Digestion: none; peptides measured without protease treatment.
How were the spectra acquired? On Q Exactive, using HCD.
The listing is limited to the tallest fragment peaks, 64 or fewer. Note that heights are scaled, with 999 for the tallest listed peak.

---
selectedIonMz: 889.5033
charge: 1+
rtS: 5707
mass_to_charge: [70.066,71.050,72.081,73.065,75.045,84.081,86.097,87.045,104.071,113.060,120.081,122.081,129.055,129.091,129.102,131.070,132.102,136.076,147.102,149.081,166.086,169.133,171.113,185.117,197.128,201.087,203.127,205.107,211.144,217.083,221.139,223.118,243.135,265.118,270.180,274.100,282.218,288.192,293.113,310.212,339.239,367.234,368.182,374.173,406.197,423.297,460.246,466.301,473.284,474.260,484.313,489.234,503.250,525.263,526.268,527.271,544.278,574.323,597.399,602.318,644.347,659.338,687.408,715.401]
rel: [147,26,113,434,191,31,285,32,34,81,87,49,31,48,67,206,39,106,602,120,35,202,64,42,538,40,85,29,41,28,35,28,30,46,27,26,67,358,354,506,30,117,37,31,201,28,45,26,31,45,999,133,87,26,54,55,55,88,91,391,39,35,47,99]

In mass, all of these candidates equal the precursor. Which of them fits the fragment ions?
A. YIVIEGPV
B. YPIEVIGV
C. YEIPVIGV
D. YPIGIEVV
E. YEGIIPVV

Answer: C (YEIPVIGV). b and y ions that find a matching peak: 0 for A, 4 for B, 8 for C, 0 for D and 2 for E.

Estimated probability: 99%
Labelled peaks:
484.313 → y5
197.128 → internal-PV
310.212 → internal-IPV
602.318 → b5
288.192 → y3
293.113 → b2
86.097 → imm(L/I)
169.133 → internal-PV-CO
406.197 → b3
70.066 → imm(P)
367.234 → internal-PVIG
72.081 → imm(V)
136.076 → imm(Y)
715.401 → b6
597.399 → y6
574.323 → a5
503.250 → b4
171.113 → internal-IG
687.408 → a6
265.118 → a2
211.144 → internal-IP
243.135 → internal-EI
423.297 → internal-IPVI
270.180 → y3-H2O